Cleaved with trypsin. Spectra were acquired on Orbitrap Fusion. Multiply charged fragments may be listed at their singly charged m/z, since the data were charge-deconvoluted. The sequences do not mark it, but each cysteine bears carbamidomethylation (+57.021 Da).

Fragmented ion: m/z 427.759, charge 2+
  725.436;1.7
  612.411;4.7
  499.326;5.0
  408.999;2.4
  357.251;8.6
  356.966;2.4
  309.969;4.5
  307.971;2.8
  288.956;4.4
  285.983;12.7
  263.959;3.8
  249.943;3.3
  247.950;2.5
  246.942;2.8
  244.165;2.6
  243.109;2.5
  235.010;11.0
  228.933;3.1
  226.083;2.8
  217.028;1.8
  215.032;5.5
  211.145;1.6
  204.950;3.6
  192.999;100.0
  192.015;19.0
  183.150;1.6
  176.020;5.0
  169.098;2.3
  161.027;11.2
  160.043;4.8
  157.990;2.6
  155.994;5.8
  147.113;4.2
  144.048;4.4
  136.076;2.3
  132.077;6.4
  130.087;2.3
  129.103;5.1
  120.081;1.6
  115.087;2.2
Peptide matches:
1) NQLAAPLK: 0.90
Modifications: none; Elemental formula: C38H67N11O11; Intensity explained: 13%; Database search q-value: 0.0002
Peak annotations: 129.103 (y1-18) | 130.087 (y1-17) | 147.113 (y1) | 226.083 (b2-17) | 243.109 (b2) | 357.251 (y3) | 499.326 (y5) | 612.411 (y6)